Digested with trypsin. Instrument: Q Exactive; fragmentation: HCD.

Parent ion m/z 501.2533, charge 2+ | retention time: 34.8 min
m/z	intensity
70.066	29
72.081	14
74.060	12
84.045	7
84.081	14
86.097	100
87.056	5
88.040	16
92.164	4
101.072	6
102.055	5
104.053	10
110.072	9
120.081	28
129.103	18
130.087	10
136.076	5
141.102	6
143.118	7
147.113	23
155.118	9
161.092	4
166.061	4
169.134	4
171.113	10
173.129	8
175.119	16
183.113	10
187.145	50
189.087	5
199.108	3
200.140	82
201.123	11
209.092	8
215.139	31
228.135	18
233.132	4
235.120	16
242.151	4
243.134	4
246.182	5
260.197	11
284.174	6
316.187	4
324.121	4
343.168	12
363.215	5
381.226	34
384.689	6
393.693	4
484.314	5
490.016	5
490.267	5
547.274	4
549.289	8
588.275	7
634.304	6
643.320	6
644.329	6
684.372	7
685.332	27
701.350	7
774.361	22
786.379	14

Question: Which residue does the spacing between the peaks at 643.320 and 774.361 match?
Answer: Between the peaks lies a gap of 131.041, matching methionine (M), for which the residue mass is 131.040.

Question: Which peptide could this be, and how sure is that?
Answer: NIMFDPHK (prob. 0.98)

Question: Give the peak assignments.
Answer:
147.11,y1
284.17,y2
381.23,y3
643.32,y5
774.36,y6
228.14,b2
129.10,y1-H2O
130.09,y1-NH3
363.22,y3-H2O
87.06,a1
200.14,a2
235.12,int(PH)
70.07,Imm-P
84.08,Imm-K-NH3
86.10,Imm-L/I
88.04,Imm-D
104.05,Imm-M
110.07,Imm-H
120.08,Imm-F

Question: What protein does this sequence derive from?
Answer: Nuclear receptor coactivator 7 (Ncoa7, Q6DFV7), residues 249 to 256; number of other genes with the same peptide: 1.

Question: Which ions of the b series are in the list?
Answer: b2.